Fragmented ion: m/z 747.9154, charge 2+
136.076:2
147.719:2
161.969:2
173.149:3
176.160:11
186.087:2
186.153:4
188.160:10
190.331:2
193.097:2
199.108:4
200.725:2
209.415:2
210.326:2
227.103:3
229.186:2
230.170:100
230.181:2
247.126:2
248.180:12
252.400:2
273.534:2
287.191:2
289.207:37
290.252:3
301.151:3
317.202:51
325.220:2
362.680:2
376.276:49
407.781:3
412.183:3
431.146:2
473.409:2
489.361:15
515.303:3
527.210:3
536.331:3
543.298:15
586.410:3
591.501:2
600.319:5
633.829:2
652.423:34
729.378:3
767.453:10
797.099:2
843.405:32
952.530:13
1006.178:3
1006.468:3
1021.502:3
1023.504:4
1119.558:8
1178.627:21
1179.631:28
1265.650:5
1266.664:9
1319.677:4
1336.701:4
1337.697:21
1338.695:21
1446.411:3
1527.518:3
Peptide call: [+229.1629]-SPEGQDYLK[+229.1629], probability 0.99
PTMs: a TMT 6/10/11-plex tag on the N-terminus and a TMT 6/10/11-plex tag on K9
Chemical formula: C61[13C]8H109N13[15N]2O21
Monoisotopic mass: 1493.8132 Da
Mass error: +2.1 ppm
Matched intensity: 71%
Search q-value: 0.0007
Explained peaks:
immonium Y	136.076
internal-GQ	186.087
internal-PE-CO	199.108
internal-PE	227.103
intact tag	230.170
a1	289.207
b1	317.202
y1	376.276
internal-PEGQ	412.183
y2	489.361
a3	515.303
internal-PEGQD	527.210
b3	543.298
b4	600.319
y3	652.423
y4	767.453
b6	843.405
y6	952.530
b7	1006.468
b8	1119.558
y8	1178.627
y8 isotope	1179.631

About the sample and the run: The sample under study is from Homo sapiens. Sample conditions: material: lung tissue; clinical group: never-smoker lung adenocarcinoma without EGFR or ALK alteration; extract: tryptic peptides, high-pH reversed-phase fraction, global proteome; fraction: 5. The digesting enzyme was trypsin. Measured on Q Exactive (HCD).